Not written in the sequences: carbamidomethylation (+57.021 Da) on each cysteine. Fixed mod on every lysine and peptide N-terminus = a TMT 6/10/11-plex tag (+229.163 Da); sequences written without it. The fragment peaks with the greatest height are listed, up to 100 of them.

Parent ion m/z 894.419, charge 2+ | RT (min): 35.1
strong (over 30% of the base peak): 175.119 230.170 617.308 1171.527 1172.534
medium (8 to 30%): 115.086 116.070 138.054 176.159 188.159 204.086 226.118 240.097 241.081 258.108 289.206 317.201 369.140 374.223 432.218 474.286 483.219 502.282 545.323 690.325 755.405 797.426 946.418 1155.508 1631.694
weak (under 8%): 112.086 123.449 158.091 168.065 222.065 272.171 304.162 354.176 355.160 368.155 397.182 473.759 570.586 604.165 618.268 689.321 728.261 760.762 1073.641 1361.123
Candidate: SGQDPQQEQEQER
Confidence: near certain, 99%
Other possibilities: n/a
Mods: only the fixed ones; Chemical formula: C68[13C]4H115N22[15N]O30; Monoisotopic mass: 1786.8285 Da; Species: Homo sapiens
Ion assignments: 112.086 = immonium R-NH3, 158.091 = y1-NH3, 175.119 = y1, 230.170 = intact tag, 289.206 = a1, 304.162 = y2, 317.201 = b1, 354.176 = internal PQQ, 374.223 = b2, 432.218 = y3, 474.286 = a3, 483.219 = internal PQQE, 502.282 = b3, 617.308 = b4, 689.321 = y5, 946.418 = y7, 1171.527 = y9

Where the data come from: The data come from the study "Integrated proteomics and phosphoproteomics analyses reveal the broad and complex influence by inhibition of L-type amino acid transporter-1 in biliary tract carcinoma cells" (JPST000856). The biological source of the sample is Homo sapiens. Conditions of this sample: strain: KKU-100; material: biliary tract cancer cells; extract: whole proteome. The digest was prepared with trypsin. Analysis was carried out on Q Exactive.